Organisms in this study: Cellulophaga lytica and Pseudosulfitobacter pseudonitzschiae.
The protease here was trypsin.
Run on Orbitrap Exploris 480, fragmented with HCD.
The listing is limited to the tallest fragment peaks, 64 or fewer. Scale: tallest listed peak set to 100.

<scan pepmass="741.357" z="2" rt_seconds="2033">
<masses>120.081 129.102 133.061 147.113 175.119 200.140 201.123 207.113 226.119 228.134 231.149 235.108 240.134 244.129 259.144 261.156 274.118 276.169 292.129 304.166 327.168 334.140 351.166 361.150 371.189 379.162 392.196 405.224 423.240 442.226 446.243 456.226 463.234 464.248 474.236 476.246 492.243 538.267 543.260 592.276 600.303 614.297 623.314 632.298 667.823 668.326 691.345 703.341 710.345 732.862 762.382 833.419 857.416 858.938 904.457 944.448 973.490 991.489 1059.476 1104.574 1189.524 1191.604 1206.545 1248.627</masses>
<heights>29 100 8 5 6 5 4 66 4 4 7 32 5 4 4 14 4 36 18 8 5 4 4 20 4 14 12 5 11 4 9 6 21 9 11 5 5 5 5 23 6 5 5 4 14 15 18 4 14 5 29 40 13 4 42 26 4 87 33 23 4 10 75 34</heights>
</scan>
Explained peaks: immonium F 120.081; y(1) 175.119; b(2)-NH3 259.144; b(2) 276.169; b(3) 423.240; y(4) 476.246; b(4) 538.267; y(5) 623.314; y(11)++ 667.823; y(11)++ isotope 668.326; y(6) 710.345; y(7) 857.416; y(8) 944.448; y(9) 1059.476; b(10)-NH3 1189.524; b(10) 1206.545
Peptide candidates:
* FKFDSFSFAETR | 99%
Chemical formula: C70H96N16O20
Monoisotopic mass: 1480.6987 Da
Matched intensity: 28%
Backbone bonds with an ion: 10 of 11
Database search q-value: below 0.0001
Protein: Peptidase M23 (Celly_0022, F0RFB5)
Species: Cellulophaga lytica
Neutral mass: 1480.699 Da